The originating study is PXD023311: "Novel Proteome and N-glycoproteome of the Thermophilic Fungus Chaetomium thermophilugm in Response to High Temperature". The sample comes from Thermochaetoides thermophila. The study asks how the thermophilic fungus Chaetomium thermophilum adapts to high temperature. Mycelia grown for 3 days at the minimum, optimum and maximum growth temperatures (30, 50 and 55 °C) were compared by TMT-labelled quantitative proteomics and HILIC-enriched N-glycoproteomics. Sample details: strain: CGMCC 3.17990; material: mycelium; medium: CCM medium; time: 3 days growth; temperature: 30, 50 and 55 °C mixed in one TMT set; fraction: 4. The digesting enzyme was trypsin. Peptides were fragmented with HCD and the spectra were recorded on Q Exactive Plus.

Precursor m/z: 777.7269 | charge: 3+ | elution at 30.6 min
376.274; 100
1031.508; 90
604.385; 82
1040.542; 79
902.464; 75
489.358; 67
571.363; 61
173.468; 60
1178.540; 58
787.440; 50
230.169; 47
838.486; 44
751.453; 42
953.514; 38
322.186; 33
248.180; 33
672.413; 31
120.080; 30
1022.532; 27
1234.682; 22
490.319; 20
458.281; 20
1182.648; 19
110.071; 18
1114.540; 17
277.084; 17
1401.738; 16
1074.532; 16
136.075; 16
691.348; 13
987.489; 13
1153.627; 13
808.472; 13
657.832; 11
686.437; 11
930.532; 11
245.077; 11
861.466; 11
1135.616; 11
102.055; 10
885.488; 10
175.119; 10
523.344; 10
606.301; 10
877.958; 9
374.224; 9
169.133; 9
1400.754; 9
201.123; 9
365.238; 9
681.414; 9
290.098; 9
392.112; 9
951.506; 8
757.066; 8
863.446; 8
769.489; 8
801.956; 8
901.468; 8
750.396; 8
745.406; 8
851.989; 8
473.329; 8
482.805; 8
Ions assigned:
  376.274 y1
  489.358 y2
  604.385 y3
  751.453 y4
  838.486 y5
  953.514 y6
  1040.542 y7
  1153.627 y8
  458.281 b2
  571.363 b3
  672.413 b4
  787.440 b5
  902.464 b6
  1031.508 b7
  1178.540 b8
  1022.532 y7-H2O
  1135.616 y8-H2O
  1114.540 b8-CH4SO
  201.123 internal-IS
  245.077 internal-DE
  277.084 internal-EM[+15.9949]
  290.098 internal-SDS
  392.112 internal-DEM[+15.9949]
  102.055 immonium E
  120.080 immonium F
  230.169 cleaved tag
Putative IDs: {"[+229.1629]-DIITDDEM[+15.9949]ISDSFDLK[+229.1629]": "99%"}
PTMs: a TMT 6/10/11-plex tag on the N-terminus, oxidation on M8 and a TMT 6/10/11-plex tag on K16
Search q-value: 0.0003
From protein: Translationally-controlled tumor protein homolog (CTHT_0070020, G0SHH3)
Organism: Chaetomium thermophilum
Measured neutral mass: 2330.159 Da
Stretches of unproven order: D1-I2